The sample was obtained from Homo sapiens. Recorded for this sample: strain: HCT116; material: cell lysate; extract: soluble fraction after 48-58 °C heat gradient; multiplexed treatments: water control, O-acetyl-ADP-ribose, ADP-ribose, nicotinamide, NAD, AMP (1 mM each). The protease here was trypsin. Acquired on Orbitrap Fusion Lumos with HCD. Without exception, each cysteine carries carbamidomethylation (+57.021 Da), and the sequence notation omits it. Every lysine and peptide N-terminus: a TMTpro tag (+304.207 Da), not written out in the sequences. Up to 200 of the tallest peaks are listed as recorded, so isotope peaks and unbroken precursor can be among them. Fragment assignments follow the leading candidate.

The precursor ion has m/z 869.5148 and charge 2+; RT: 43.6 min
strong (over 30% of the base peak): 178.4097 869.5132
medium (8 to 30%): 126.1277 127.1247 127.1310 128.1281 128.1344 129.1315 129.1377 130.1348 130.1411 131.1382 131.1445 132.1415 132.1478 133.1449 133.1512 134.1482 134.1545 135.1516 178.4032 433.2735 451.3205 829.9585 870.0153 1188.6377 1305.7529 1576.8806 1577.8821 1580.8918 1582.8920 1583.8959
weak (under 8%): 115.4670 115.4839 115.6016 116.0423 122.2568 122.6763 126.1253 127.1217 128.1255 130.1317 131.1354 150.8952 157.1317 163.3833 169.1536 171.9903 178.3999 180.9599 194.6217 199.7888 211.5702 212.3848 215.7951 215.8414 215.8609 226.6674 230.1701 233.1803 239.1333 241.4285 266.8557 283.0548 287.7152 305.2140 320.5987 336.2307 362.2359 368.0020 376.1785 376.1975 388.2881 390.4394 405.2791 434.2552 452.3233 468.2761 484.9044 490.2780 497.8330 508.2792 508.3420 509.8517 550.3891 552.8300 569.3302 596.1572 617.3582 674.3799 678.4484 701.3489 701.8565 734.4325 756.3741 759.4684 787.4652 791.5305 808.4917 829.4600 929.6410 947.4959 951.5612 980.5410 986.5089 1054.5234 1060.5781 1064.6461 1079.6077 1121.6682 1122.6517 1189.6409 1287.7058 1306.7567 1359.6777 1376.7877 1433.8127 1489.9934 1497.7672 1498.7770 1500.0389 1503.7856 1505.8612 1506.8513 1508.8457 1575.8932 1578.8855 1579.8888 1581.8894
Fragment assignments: 451.3205 y1+ +K, 550.3891 y2+ +V, 678.4484 y3+ +Q, 791.5305 y4+ +L, 951.5612 y5+ +C, 1064.6461 y6+ +I, 1121.6682 y7+ +G, 1305.7529 y9+ +PS, 1376.7877 y10+ +A, 362.2359 b1+ +G, 433.2735 b2+ +A, 617.3582 b4+ +PS, 674.3799 b5+ +G, 787.4652 b6+ +I, 947.4959 b7+ +C, 1060.5781 b8+ +L, 1188.6377 b9+ +Q, 1287.7058 b10+ +V, 552.8300 y7-NH3++, 405.2791 a2+, 759.4684 a6+, 869.5132 parent++, 305.2140 intact tag, 126.1253 reporter ion, 126.1277 reporter ion, 127.1217 reporter ion, 127.1247 reporter ion, 127.1310 reporter ion, 128.1255 reporter ion, 128.1281 reporter ion, 128.1344 reporter ion, 129.1315 reporter ion, 129.1377 reporter ion, 130.1317 reporter ion, 130.1348 reporter ion, 130.1411 reporter ion, 131.1354 reporter ion, 131.1382 reporter ion, 131.1445 reporter ion, 132.1415 reporter ion, 132.1478 reporter ion, 133.1449 reporter ion, 133.1512 reporter ion, 134.1482 reporter ion, 134.1545 reporter ion, 135.1516 reporter ion, 452.3233 y1+ 13C, 870.0153 parent++ 13C, 1189.6409 b9+ 13C, 1306.7567 y9+ 13C
Putative peptide: GAPSGICLQVK [0.99]
Modified residues: only the fixed ones
Error: +2.7 ppm
Share of listed intensity explained: 58%
Cleavages seen: 9 of 10
Protein: Integrin alpha-6 (ITGA6, P23229)
Location: 529-539
Species: Homo sapiens
Precursor neutral mass: 1737.015 Da
Specificity: one end was not made by the enzyme
Order not fixed by the main ion series: P3-S4